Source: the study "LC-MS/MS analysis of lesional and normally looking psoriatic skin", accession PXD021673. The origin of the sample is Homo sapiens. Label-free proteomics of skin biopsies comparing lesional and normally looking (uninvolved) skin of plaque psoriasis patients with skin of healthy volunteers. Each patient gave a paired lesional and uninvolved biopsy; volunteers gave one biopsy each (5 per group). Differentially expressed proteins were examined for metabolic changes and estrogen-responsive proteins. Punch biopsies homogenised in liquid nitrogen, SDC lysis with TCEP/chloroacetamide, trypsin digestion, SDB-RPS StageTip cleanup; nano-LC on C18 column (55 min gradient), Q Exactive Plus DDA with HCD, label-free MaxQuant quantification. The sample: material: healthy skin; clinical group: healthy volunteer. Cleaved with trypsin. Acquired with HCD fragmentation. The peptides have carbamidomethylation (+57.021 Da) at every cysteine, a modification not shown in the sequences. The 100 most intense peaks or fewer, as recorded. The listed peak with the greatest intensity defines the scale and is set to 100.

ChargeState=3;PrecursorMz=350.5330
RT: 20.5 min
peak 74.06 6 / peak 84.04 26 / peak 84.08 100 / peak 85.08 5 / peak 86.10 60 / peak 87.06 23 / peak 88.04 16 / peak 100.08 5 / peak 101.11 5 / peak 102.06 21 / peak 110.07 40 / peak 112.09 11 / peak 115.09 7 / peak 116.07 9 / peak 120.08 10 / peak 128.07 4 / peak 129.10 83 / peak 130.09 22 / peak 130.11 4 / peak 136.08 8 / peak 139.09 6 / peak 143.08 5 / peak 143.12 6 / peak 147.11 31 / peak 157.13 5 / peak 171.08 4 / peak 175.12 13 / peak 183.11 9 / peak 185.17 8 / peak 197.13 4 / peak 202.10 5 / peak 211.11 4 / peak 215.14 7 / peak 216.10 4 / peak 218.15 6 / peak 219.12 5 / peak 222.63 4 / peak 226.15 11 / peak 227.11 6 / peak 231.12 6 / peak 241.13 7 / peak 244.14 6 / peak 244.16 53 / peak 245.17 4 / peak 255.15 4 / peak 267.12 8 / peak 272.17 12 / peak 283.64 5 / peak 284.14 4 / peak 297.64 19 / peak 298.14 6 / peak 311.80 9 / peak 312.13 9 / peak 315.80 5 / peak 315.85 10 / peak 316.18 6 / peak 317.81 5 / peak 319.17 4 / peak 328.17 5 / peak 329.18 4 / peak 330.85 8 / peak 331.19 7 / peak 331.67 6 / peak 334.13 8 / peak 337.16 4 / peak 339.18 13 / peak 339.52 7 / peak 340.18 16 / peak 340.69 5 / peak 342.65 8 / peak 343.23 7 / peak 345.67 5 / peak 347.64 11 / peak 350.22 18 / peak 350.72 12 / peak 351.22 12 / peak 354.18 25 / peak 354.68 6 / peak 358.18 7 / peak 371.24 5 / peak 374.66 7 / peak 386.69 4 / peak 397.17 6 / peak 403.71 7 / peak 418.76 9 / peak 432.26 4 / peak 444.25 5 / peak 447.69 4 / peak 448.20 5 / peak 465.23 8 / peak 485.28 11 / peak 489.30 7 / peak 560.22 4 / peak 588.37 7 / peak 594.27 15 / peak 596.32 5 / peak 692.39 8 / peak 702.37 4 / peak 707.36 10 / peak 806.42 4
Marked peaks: Imm-K-NH3 (84.08); y1-H2O (129.10); Imm-L/I (86.10); y2 (244.16); Imm-H (110.07); y1 (147.11); Imm-E-H2O (84.04); b6++ (354.18); a1 (87.06); y1-NH3 (130.09); Imm-E (102.06); b5++ (297.64); b5 (594.27); y2-H2O (226.15); Imm-R-NH3 (112.09); b6 (707.36); b4 (465.23); b7++ (403.71); y3 (343.23); y1++ (74.06); b6++ 13C (354.68); b5++ 13C (298.14); b3 (328.17); Imm-K-NH3 13C (85.08); b4-NH3 (448.20); Imm-K (101.11); b6-NH3++ (345.67); y2 13C (245.17); y1-H2O 13C (130.11); b7 (806.42)
Sequences that fit:
#1 NGRHEIVPK (prob. 99%)
Modifications: none
Monoisotopic mass: 1048.5778 Da
Error: -0.6 ppm
Matched intensity: 56%
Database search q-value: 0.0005
Cleavage: one end was not made by the enzyme
Residues whose order the peaks leave open: N1-R3